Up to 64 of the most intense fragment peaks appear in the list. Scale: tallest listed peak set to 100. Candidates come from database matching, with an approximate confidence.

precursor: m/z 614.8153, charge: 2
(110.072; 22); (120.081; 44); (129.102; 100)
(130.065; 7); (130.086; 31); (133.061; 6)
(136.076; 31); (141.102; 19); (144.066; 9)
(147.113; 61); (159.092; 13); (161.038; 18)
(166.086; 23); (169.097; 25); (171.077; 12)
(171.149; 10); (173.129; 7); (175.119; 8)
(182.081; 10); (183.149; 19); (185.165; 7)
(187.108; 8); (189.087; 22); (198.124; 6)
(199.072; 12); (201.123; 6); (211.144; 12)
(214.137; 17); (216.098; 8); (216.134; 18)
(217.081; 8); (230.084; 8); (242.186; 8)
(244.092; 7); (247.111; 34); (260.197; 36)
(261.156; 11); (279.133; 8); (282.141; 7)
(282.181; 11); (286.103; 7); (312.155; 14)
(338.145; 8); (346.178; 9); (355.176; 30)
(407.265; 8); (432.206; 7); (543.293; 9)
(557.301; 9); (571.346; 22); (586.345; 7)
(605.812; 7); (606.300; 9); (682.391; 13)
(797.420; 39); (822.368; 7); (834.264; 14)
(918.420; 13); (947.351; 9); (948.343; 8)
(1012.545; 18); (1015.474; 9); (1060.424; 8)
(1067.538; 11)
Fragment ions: 147.113 is y_1+ +K, 260.197 is y_2+ +L, 407.265 is y_3+ +F, 682.391 is y_5+ +QF, 797.420 is y_6+ +N(deam), 1012.545 is y_8+ +SK, 557.301 is y_9++ +T, 217.081 is b_2+ +DT, 432.206 is b_4+ +SK, 822.368 is b_7+ +N(deam)QF, 129.102 is y_1-H2O+, 130.086 is y_1-NH3+, 242.186 is y_2-H2O+, 199.072 is b_2-H2O+, 286.103 is b_3-H2O+, 189.087 is a_2+, 605.812 is parent-H2O++, 606.300 is parent-NH3++, 120.081 is imm. F
ID: DTSKN(deam)QFFLK - confident, 98%
Precursor mass error: +2.0 ppm | Explained intensity: 44% | Bond coverage: 7 of 9 | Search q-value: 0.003 | Neutral mass: 1227.616 Da

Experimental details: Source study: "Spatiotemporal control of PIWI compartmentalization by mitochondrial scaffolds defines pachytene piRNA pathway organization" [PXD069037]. Organism: Mus musculus. Sample conditions: material: testis; genotype: wild type; time: adult; extract: immunoprecipitate. Protease: trypsin. MS instrument: Q Exactive. Peaks come from MaxQuant's processed lists, in which most multiply charged fragments are given as 1+.